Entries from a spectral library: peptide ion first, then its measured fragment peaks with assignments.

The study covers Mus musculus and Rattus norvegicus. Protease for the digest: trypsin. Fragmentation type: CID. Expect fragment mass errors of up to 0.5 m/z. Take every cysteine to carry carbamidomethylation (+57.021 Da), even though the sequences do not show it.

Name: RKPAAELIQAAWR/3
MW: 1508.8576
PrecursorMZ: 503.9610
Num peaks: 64
175.04 114
307.32 170
327.25 77 b(6)^2+
361.28 185 y(2)
369.83 289
372.97 117 y(6)^2+
374.89 99 b(7)-H2O^2+
383.85 770 b(7)^2+
389.57 68
391.30 72
414.26 79 y(3)-H2O
417.63 155
426.44 356
431.41 122 b(8)-H2O^2+
432.31 334 y(3)
433.42 89 y(3) isotope
438.66 72
439.54 154
440.49 654 b(8)^2+
441.33 63
446.65 159
447.61 146
448.40 150
453.60 165
454.43 143
459.33 161
460.49 106
468.41 89
469.29 76
470.71 121
471.61 77
473.39 61
474.53 77
476.32 74
477.90 127
524.35 93 b(5)
527.52 144
531.92 63
539.82 131 b(10)^2+
558.13 70
566.49 71 b(11)-H2O^2+
575.54 94 b(11)^2+
593.25 68
604.42 87 y(11)-H2O^2+
605.58 389
613.44 74
614.36 172 y(5)-NH3
625.61 97
631.39 999 y(5)
632.40 305 y(5) isotope
653.47 178 b(6)
660.78 175
661.48 103
669.62 424
677.39 63 y(12)^2+
725.14 161
728.48 71
744.51 235 y(6)
745.46 88 y(6) isotope
761.41 62
766.50 211 b(7)
767.58 72 b(7) isotope
879.59 85 b(8)
906.55 75
Confidence in the match: 99%

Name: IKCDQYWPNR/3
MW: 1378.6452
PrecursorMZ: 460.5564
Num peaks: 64
158.98 37
175.06 17
187.11 18
193.58 34 y(3)^2+
278.12 39
286.56 29
289.12 33 y(2)
305.73 26
314.54 18
346.25 31
350.21 20
360.23 18
368.26 32
382.33 41
386.20 999 y(3)
387.21 65 y(3) isotope
390.70 78
395.60 16
396.29 30
397.38 30
398.51 19
401.48 17
402.36 17
403.52 19
404.48 69
416.41 16
417.82 43
425.56 719
426.94 26
429.45 20
432.34 23 y(6)^2+
433.53 32
434.50 22
466.48 26
475.25 115
480.42 29
482.09 18
483.75 343
486.81 21
489.05 134
497.72 300 b(7)^2+
517.31 37 b(4)
531.87 39
533.98 19
542.96 16
552.13 17
561.43 20
569.79 55 y(8)^2+
572.29 209 y(4)
586.27 28
590.45 24
609.66 16
633.76 70 y(9)^2+
645.44 42 b(5)
646.37 40
675.50 17
695.27 19
719.43 42
735.45 31 y(5)
753.26 29
791.49 18
808.37 127 b(6)
866.42 36
881.34 18
Confidence in the match: 99%